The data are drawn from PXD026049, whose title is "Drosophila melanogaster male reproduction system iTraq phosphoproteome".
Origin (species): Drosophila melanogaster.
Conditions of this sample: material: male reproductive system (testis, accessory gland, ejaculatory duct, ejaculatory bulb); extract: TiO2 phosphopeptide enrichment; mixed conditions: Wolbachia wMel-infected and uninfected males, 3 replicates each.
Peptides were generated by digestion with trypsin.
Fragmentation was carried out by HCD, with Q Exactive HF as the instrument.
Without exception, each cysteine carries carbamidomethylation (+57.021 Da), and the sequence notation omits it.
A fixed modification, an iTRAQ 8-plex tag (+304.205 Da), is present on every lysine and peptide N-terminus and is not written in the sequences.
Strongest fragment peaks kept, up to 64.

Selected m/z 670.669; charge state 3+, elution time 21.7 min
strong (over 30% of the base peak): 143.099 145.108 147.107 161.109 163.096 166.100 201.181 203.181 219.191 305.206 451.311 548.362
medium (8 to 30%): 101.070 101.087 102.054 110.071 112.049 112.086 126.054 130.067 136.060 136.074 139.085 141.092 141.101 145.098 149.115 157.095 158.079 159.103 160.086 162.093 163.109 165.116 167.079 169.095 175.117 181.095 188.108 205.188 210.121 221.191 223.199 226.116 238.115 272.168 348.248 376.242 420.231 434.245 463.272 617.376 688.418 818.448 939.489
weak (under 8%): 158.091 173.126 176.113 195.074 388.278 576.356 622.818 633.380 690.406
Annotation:
- y1, 451.311
- y2, 548.362
- b1, 376.242
- b2, 463.272
- b3, 576.356
- b4, 633.380
- b5, 690.406
- b6, 818.448
- y3-H3PO4, 617.376
- y4-H3PO4, 688.418
- a1, 348.248
- immonium Q, 101.070
- cleaved tag, 305.206
Rank 1: ASIGGQAS(ph)PAAS(ph)PK
Chance of being right: 90%
Modified residues: phosphorylation on S8 and phosphorylation on S12 | Molecular formula: C66[13C]14H138N22[15N]2O31P2 | Theoretical neutral mass: 2008.9845 Da | Share of listed intensity explained: 17% | Species: Drosophila melanogaster | Residues the ladder does not order: A7-S12